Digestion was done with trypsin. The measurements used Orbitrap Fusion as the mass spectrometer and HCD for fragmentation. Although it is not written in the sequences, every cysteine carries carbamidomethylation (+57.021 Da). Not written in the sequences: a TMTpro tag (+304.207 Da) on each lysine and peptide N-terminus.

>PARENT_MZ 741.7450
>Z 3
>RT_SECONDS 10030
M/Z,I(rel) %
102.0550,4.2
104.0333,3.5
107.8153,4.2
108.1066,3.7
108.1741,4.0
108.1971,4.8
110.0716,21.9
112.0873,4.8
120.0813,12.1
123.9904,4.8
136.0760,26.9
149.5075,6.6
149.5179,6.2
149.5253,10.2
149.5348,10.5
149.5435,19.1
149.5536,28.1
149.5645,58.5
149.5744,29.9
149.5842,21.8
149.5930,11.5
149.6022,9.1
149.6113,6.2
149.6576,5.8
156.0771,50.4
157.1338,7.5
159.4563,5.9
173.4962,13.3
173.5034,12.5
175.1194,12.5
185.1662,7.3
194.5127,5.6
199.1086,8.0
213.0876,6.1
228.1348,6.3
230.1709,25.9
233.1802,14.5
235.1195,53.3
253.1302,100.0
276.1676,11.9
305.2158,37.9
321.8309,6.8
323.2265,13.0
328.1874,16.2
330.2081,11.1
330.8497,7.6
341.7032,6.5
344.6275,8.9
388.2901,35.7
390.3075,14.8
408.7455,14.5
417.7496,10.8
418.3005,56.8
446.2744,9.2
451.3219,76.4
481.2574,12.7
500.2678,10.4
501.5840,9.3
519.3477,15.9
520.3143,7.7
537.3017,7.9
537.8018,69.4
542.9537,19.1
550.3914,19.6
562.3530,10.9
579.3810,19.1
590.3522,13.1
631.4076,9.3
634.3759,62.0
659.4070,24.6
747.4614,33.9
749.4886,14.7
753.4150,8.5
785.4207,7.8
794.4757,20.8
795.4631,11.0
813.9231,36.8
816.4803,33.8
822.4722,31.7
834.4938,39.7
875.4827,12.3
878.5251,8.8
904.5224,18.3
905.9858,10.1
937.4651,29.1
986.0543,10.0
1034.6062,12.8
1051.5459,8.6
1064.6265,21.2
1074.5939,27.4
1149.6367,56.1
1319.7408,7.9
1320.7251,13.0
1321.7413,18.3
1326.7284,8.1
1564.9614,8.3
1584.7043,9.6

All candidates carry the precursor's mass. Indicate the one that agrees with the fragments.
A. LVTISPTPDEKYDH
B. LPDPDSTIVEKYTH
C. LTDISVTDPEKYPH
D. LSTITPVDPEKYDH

C, peptide LTDISVTDPEKYPH.

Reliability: 99%
Fragment annotation: y1 at 156.0771 | y2 at 253.1302 | y6 at 1074.5939 | y6++ at 537.8018 | b1 at 418.3005 | b2 at 519.3477 | b3 at 634.3759 | b4 at 747.4614 | b5 at 834.4938 | b7 at 1034.6062 | b8 at 1149.6367 | b11++ at 904.5224 | b12++ at 986.0543 | y2-H2O at 235.1195 | b5-H2O at 816.4803 | a1 at 390.3075 | int. PEK at 659.4070 | int. PEKY at 822.4722 | immonium E at 102.0550 | immonium H at 110.0716 | immonium Y at 136.0760 | tag ion at 305.2158